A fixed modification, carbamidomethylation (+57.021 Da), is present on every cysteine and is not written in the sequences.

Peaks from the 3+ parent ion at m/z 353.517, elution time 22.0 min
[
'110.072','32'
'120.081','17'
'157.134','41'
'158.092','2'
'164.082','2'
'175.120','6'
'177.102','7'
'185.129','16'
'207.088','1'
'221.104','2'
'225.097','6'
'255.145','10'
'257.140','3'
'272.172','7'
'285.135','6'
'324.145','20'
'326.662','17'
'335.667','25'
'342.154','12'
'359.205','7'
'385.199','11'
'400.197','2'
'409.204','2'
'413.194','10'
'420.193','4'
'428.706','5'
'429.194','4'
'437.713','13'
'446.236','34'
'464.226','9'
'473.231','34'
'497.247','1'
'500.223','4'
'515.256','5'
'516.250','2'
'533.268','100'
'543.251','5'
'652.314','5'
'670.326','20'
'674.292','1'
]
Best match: LAGFHSSSPR [99%]
Mods: none; Molecular formula: C46H71N15O14; Calculated mass: 1057.5305 Da; Backbone bonds with an ion: 9 of 9; Species: Homo sapiens; Measured neutral mass: 1057.529 Da; Order not fixed by the main ion series: none
Fragment ions:
- 110.072: immonium H
- 120.081: immonium F
- 157.134: a2
- 158.092: y1-NH3
- 175.120: y1
- 185.129: b2
- 207.088: internal-HS-H2O
- 225.097: internal-HS
- 255.145: y2-NH3
- 257.140: internal-FH-CO
- 272.172: y2
- 285.135: internal-FH
- 326.662: y6-H2O 2+
- 335.667: y6 2+
- 342.154: internal-GFH
- 359.205: y3
- 400.197: y7-H2O 2+
- 409.204: y7 2+
- 413.194: internal-AGFH
- 428.706: y8-H2O 2+
- 437.713: y8 2+
- 446.236: y4
- 464.226: y9-H2O 2+
- 473.231: y9 2+
- 515.256: y5-H2O
- 533.268: y5
- 652.314: y6-H2O
- 670.326: y6

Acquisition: Organism of origin: Homo sapiens. Peptides were fragmented with HCD.